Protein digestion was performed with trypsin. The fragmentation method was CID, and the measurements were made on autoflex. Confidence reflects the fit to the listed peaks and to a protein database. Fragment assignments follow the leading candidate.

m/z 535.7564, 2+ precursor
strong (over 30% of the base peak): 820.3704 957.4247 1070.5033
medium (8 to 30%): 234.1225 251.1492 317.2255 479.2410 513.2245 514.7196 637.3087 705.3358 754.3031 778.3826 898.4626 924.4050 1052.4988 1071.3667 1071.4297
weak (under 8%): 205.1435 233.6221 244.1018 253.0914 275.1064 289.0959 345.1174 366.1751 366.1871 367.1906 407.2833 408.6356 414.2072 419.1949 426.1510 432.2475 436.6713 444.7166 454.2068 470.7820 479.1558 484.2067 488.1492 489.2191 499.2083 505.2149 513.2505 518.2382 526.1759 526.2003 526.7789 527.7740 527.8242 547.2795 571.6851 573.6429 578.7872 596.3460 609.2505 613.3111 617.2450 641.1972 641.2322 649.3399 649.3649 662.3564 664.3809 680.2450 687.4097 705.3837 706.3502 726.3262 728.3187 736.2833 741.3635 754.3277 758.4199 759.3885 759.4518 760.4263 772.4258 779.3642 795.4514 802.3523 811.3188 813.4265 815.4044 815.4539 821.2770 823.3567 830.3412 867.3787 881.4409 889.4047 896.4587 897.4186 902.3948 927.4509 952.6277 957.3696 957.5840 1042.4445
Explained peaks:
251.1492 → b2
366.1751 → b3
432.2475 → y4
547.2795 → y5
705.3358 → y7
736.2833 → b7-H2O
754.3031 → b7
802.3523 → y8-H2O
820.3704 → y8
867.3787 → b8
924.4050 → b9
957.4247 → y9
1070.5033 → parent
Best match: IHDGTDDLGK
Posterior probability: 0.99
Modifications: none
Calculated mass: 1069.5040 Da
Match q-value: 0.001
Observed mass: 1069.498 Da
Specificity: one end was not made by the enzyme